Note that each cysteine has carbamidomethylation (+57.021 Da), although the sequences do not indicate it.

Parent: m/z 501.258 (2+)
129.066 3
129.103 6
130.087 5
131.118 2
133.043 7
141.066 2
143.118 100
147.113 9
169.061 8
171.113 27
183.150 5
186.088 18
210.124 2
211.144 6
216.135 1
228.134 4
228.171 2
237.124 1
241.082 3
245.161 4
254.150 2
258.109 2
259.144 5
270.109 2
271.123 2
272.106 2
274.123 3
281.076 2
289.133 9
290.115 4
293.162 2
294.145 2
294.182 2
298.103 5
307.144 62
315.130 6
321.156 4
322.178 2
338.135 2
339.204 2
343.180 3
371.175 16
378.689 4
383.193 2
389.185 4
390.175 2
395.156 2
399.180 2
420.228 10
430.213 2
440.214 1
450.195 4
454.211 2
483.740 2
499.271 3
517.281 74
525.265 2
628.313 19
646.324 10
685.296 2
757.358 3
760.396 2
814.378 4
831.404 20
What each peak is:
147.113  y1
307.144  y2
420.228  y3
517.281  y4
259.144  y4^2
646.324  y5
831.404  y7
171.113  b2
228.134  b3
129.103  y1-18
130.087  y1-17
289.133  y2-18
290.115  y2-17
499.271  y4-18
628.313  y5-18
757.358  y6-17
378.689  y6-18^2
814.378  y7-17
210.124  b3-18
143.118  a2
183.150  int. PL-28
186.088  int. GQ
211.144  int. PL
258.109  int. QE
274.123  int. LC
315.130  int. GQE
371.175  int. PLC
133.043  C(cam) immonium
Possible peptides:
  GLGQEPLCK (secure)
Modified residues: only the fixed ones; Formula: C42H72N12O14S; Calculated monoisotopic mass: 1000.5012 Da; Explained intensity: 83%; Neutral mass: 1000.501 Da; Order taken from the database: G1-L2

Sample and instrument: Experimental condition: run type: standard. Spectra were acquired by HCD fragmentation. The peptides are synthetic standards.